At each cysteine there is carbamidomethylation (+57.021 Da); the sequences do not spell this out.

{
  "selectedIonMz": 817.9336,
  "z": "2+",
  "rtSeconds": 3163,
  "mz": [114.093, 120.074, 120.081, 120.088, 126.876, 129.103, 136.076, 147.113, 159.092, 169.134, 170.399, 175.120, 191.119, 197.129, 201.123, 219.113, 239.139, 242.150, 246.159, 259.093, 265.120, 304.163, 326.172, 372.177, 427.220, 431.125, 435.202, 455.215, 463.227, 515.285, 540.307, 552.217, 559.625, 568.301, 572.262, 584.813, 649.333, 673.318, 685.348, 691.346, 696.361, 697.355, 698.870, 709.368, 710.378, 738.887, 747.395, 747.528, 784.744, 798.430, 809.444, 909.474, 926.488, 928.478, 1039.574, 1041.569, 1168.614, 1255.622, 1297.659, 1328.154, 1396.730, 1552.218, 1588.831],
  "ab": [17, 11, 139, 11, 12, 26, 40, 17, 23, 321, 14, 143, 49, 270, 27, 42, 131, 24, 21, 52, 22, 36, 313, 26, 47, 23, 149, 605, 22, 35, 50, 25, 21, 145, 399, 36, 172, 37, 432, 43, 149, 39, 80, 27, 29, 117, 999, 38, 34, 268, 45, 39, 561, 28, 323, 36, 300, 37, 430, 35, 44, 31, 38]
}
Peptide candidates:
* [+42.0106]-VPVEEIQIIHMER 0.99
Modifications: acetylation on the N-terminus | Molecular formula: C72H119N19O22S | Calculated mass: 1633.8498 Da | Precursor mass error: +1.8 ppm | Matched intensity: 84% | Cleavages seen: 12 of 12 | Protein's organism: Homo sapiens | Observed mass: 1633.853 Da | Order taken from the database: none
Labelled peaks: 175.12 -> y1, 304.16 -> y2, 435.20 -> y3, 572.26 -> y4, 685.35 -> y5, 798.43 -> y6, 926.49 -> y7, 1039.57 -> y8, 1168.61 -> y9, 584.81 -> y9^2, 1297.66 -> y10, 649.33 -> y10^2, 1396.73 -> y11, 698.87 -> y11^2, 747.40 -> y12^2, 239.14 -> b2, 738.89 -> y12-NH3^2, 114.09 -> a1, 169.13 -> int(PV-CO), 197.13 -> int(PV), 242.15 -> int(IQ), 259.09 -> int(EE), 326.17 -> int(PVE), 372.18 -> int(EEI), 455.22 -> int(PVEE), 568.30 -> int(PVEEI), 696.36 -> int(PVEEIQ)

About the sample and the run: The sample under study is from Homo sapiens. Proteins were subjected to digestion with trypsin. Fragmentation: HCD.